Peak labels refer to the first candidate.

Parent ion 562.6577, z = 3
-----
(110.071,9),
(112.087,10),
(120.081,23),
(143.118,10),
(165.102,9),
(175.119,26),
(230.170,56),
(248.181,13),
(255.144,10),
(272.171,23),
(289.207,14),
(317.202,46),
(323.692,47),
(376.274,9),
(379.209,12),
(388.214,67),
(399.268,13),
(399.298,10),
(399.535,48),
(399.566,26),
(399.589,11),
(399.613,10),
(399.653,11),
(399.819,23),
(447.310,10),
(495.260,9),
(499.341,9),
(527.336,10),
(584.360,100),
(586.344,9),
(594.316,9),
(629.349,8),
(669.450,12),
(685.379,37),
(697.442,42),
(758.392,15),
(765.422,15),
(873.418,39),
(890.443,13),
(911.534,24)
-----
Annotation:
| m/z | ion |
|---|---|
| 175.119 | y1 +R |
| 272.171 | y2 +P |
| 323.692 | y5++ +AFR |
| 388.214 | y6++ +E |
| 890.443 | y7 +D |
| 495.260 | y8++ +V |
| 685.379 | y12++ |
| 317.202 | b1 +[TMT6plex]-S |
| 527.336 | b3 +PL |
| 584.360 | b4 +G |
| 697.442 | b5 +L |
| 911.534 | b7 +VD |
| 255.144 | y2-NH3 |
| 629.349 | y5-NH3 |
| 758.392 | y6-NH3 |
| 379.209 | y6-H2O++ |
| 873.418 | y7-NH3 |
| 289.207 | a1 |
| 499.341 | a3 |
| 669.450 | a5 |
| 112.087 | imm(R-NH3) |
| 120.081 | imm(F) |
| 230.170 | intact tag |
Best hit: [TMT6plex]-SPLGLVDEAFRPR
Conf.: very strong
PTMs: a TMT 6/10/11-plex tag on the N-terminus; Intensity explained: 73%; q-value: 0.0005; Taxon: Rattus norvegicus; Precursor neutral mass: 1684.951 Da; Order not shown by the fragments: P2-L3, A9-R11

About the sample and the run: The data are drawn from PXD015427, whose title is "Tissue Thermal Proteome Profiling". The sample is from Rattus norvegicus. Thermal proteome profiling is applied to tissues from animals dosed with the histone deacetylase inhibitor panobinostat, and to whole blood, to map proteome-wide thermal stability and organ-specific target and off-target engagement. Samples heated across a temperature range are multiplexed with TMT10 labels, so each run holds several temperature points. Proteolysis: trypsin. Instrument: Q Exactive, HCD.